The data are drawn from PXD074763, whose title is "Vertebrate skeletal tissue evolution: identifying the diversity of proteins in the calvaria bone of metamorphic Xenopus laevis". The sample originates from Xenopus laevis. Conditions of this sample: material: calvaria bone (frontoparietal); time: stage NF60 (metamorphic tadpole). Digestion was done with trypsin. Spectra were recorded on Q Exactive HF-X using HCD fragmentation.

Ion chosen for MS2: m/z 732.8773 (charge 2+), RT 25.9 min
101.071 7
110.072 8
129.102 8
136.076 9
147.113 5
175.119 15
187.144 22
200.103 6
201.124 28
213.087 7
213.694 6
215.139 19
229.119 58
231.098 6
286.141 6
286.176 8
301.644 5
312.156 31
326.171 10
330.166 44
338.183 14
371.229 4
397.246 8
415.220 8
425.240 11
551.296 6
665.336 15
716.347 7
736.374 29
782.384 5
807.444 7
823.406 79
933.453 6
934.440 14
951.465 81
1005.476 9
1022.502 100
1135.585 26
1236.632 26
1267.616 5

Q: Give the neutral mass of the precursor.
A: It comes to 1463.740 Da, via (m/z − 1.00728) × 2.

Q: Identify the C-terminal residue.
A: Arginine, symbol R.

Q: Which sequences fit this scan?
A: VETLAQSANNVYR, probability 99%

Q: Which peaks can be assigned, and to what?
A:
  1022.50 y9+
  951.47 y8+
  823.41 y7+
  229.12 b2+
  330.17 b3+
  312.16 b3-H2O+
  736.37 y6+
  201.12 a2+
  1236.63 y11+
  1135.59 y10+
  187.14 int. TL-CO
  215.14 int. TL
  665.34 y5+
  175.12 y1+
  338.18 y2+
  934.44 y8-NH3+
  425.24 b4-H2O+
  1005.48 y9-NH3+
  136.08 immonium Y
  415.22 int. ETLA
  286.18 int. TLA
  101.07 immonium Q
  213.09 int. ET-H2O
  933.45 y8-H2O+
  231.10 int. ET
  551.30 y4+
  200.10 int. AQ

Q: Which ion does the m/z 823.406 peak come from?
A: At m/z 823.406: y7+, corresponding to the last 7 residues (SANNVYR), charge 1+.

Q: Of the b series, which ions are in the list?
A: b2 and b3.